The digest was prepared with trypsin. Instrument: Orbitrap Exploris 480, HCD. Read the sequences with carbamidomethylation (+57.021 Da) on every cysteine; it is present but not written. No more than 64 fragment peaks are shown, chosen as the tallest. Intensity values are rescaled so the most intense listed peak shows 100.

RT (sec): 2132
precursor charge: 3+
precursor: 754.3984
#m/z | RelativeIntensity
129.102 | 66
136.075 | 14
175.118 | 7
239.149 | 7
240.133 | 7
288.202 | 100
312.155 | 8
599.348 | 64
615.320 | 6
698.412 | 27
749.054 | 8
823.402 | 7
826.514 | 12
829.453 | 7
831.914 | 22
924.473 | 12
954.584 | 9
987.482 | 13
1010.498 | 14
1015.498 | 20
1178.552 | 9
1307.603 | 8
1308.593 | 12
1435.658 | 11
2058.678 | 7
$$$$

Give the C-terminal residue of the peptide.
The residue is arginine (R).

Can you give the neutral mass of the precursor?
From (m/z − 1.00728) × 3 we get 2260.173 Da.

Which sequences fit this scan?
KIGDIQSSADYEQKVPVDIR 99%

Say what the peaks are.
136.075 is immonium Y; 175.118 is y_1; 288.202 is y_2; 312.155 is int PVD; 599.348 is y_5; 615.320 is y_10-17^2+; 698.412 is y_6; 823.402 is b_15-17^2+; 826.514 is y_7; 831.914 is b_15^2+; 924.473 is y_16^2+; 987.482 is b_18^2+; 1010.498 is y_18^2+; 1015.498 is b_10; 1178.552 is b_11; 1307.603 is b_12; 1435.658 is b_13

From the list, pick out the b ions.
b10, b11, b12, b13, b15 and b18.

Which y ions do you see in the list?
y1, y2, y5, y6, y7, y16 and y18.

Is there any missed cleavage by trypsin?
2, after K1 and K14.